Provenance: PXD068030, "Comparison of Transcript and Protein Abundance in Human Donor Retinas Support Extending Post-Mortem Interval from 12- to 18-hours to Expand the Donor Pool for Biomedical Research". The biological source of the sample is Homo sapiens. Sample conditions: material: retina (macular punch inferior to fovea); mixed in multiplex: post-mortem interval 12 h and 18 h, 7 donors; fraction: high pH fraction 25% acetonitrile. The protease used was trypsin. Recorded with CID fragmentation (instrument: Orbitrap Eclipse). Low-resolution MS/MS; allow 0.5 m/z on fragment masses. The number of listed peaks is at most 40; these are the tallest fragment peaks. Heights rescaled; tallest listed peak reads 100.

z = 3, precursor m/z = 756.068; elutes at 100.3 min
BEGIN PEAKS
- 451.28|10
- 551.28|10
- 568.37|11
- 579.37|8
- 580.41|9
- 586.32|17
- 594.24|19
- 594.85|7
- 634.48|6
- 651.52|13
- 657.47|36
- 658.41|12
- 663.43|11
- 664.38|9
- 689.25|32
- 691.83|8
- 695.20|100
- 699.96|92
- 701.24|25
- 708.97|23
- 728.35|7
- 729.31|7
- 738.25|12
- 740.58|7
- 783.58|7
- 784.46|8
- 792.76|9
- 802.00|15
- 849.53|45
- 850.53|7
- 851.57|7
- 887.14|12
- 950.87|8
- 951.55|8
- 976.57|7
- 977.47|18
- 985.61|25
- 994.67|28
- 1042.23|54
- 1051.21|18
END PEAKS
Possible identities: {"(tmtpro)-SENLDNPIQTVSLGQSLF": 0.90}
PTMs: a TMTpro tag on the N-terminus
Matched intensity: 46%
Bonds covered: 9 of 17
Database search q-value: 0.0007
Observed mass: 2265.182 Da
Cleavage: one end was not made by the enzyme
Order not shown by the fragments: S1-N6, P7-Q9, V11-S12
Annotation: y5 (551.28), b10-H2O++ (699.96), b10++ (708.97), b12++ (802.00), b13-H2O++ (849.53), b14++ (887.14), b15++ (950.87), y9 (951.55), b6 (977.47), b16-H2O++ (985.61), b16++ (994.67), b17-H2O++ (1042.23), b17++ (1051.21)